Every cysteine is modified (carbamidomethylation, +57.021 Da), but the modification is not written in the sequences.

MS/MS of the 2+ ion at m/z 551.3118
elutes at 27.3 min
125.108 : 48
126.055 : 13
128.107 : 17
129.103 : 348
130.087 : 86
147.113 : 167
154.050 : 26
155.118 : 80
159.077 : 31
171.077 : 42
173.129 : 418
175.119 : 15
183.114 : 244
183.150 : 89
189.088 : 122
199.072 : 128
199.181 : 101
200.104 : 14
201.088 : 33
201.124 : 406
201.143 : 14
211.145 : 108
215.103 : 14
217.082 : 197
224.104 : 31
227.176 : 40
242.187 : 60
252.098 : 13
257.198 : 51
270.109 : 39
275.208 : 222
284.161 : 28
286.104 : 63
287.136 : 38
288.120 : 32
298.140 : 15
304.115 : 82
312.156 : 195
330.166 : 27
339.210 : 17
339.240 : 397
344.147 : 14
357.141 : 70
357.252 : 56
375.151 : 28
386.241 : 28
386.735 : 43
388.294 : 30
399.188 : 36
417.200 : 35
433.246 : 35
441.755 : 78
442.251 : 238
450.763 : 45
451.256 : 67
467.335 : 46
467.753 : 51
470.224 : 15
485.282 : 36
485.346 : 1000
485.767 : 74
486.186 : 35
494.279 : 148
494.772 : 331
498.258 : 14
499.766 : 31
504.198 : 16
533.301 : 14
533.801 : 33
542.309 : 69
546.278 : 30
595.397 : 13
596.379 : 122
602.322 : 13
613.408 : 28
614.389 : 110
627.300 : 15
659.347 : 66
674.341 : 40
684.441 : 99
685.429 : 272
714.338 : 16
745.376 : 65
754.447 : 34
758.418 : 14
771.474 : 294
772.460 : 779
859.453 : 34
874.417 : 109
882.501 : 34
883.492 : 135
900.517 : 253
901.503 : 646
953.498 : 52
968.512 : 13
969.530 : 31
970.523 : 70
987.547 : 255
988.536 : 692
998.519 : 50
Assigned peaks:
| m/z | ion |
|---|---|
| 147.113 | y1+ +K |
| 275.208 | y2+ +K |
| 388.294 | y3+ +L |
| 485.346 | y4+ +P |
| 614.389 | y5+ +Q(deam) |
| 685.429 | y6+ +A |
| 772.460 | y7+ +S |
| 386.735 | y7++ |
| 901.503 | y8+ +E |
| 451.256 | y8++ |
| 988.536 | y9+ +S |
| 494.772 | y9++ |
| 201.124 | b2+ +LS |
| 330.166 | b3+ +E |
| 417.200 | b4+ +S |
| 714.338 | b7+ +AQ(deam)P |
| 129.103 | y1-H2O+ |
| 130.087 | y1-NH3+ |
| 257.198 | y2-H2O+ |
| 467.335 | y4-H2O+ |
| 754.447 | y7-H2O+ |
| 883.492 | y8-H2O+ |
| 442.251 | y8-H2O++ |
| 970.523 | y9-H2O+ |
| 485.767 | y9-H2O++ |
| 183.114 | b2-H2O+ |
| 312.156 | b3-H2O+ |
| 399.188 | b4-H2O+ |
| 470.224 | b5-H2O+ |
| 173.129 | a2+ |
| 542.309 | prec-H2O++ |
| 159.077 | internal SA |
| 183.150 | internal PL-CO |
| 189.088 | internal SE-CO |
| 199.072 | internal SE-H2O |
| 201.088 | internal AQ(deam) |
| 211.145 | internal PL |
| 217.082 | internal SE |
| 242.187 | internal LK |
| 270.109 | internal ESA-H2O |
| 286.104 | internal SES-H2O |
| 288.120 | internal ESA |
| 298.140 | internal AQ(deam)P |
| 304.115 | internal SES |
| 339.240 | internal PLK |
| 375.151 | internal SESA |
Peptide call: LSESAQ(deam)PLKK - secure, 99%
Mods: deamidation on Q6 | Calculated mass: 1100.6077 Da | Protein: Thioredoxin-related transmembrane protein 1 (TMX1, Q9H3N1) | Position in protein: 225-234 | Neutral mass: 1100.609 Da

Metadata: Taxonomy: Homo sapiens. Precursors were fragmented using HCD.